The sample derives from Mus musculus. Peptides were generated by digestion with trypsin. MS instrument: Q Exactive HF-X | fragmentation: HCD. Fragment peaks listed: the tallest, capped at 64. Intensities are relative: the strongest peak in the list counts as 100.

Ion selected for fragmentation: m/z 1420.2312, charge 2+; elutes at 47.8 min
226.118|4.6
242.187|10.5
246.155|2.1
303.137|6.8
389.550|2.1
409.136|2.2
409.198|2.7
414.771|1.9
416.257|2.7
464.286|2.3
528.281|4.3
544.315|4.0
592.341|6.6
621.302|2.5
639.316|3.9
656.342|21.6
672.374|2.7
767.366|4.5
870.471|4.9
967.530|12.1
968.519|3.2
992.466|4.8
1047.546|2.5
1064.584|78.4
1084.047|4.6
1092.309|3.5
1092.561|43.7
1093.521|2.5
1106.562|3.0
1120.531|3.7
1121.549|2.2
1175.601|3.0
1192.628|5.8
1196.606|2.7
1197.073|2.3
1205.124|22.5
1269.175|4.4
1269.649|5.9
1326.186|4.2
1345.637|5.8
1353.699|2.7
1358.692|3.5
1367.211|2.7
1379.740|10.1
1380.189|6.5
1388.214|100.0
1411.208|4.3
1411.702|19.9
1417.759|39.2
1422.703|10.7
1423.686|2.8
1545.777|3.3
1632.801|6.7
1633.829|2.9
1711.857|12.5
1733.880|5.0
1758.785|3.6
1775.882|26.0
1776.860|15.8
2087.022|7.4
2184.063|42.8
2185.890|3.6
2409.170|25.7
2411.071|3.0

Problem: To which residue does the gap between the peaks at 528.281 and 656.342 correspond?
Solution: Measured gap 128.061 versus residue mass 128.059: a match to glutamine (Q).

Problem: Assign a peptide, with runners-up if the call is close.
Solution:
1. [Acetyl]-M[Oxidation]LKPQPPQQTSQPQQPPPTQQAVAR (confidence 0.99)

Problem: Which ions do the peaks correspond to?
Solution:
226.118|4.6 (int. PQ)
242.187|10.5 (int. LK)
246.155|2.1 (y2)
303.137|6.8 (b2)
389.550|2.1 (unassigned)
409.136|2.2 (unassigned)
409.198|2.7 (unassigned)
414.771|1.9 (unassigned)
416.257|2.7 (y4)
464.286|2.3 (b4-CH4SO)
528.281|4.3 (b4)
544.315|4.0 (y5)
592.341|6.6 (b5-CH4SO)
621.302|2.5 (unassigned)
639.316|3.9 (b5-NH3)
656.342|21.6 (b5)
672.374|2.7 (y6)
767.366|4.5 (unassigned)
870.471|4.9 (y8)
967.530|12.1 (y9)
968.519|3.2 (unassigned)
992.466|4.8 (unassigned)
1047.546|2.5 (y10-NH3)
1064.584|78.4 (y10)
1084.047|4.6 (y20-NH3^2)
1092.309|3.5 (unassigned)
1092.561|43.7 (y20^2)
1093.521|2.5 (unassigned)
1106.562|3.0 (b9)
1120.531|3.7 (unassigned)
1121.549|2.2 (unassigned)
1175.601|3.0 (y11-NH3)
1192.628|5.8 (y11)
1196.606|2.7 (y22-NH3^2)
1197.073|2.3 (unassigned)
1205.124|22.5 (y22^2)
1269.175|4.4 (y23^2)
1269.649|5.9 (unassigned)
1326.186|4.2 (unassigned)
1345.637|5.8 (unassigned)
1353.699|2.7 (unassigned)
1358.692|3.5 (unassigned)
1367.211|2.7 (unassigned)
1379.740|10.1 (unassigned)
1380.189|6.5 (unassigned)
1388.214|100.0 (unassigned)
1411.208|4.3 (precursor-H2O^2)
1411.702|19.9 (precursor-NH3^2)
1417.759|39.2 (y13)
1422.703|10.7 (b12)
1423.686|2.8 (unassigned)
1545.777|3.3 (unassigned)
1632.801|6.7 (unassigned)
1633.829|2.9 (unassigned)
1711.857|12.5 (unassigned)
1733.880|5.0 (y16)
1758.785|3.6 (unassigned)
1775.882|26.0 (b15)
1776.860|15.8 (unassigned)
2087.022|7.4 (y19)
2184.063|42.8 (unassigned)
2185.890|3.6 (unassigned)
2409.170|25.7 (unassigned)
2411.071|3.0 (unassigned)

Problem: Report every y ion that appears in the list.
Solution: y2, y4, y5, y6, y8, y9, y10, y11, y13, y16, y19, y20, y22 and y23.

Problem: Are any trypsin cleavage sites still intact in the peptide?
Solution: The peptide contains none.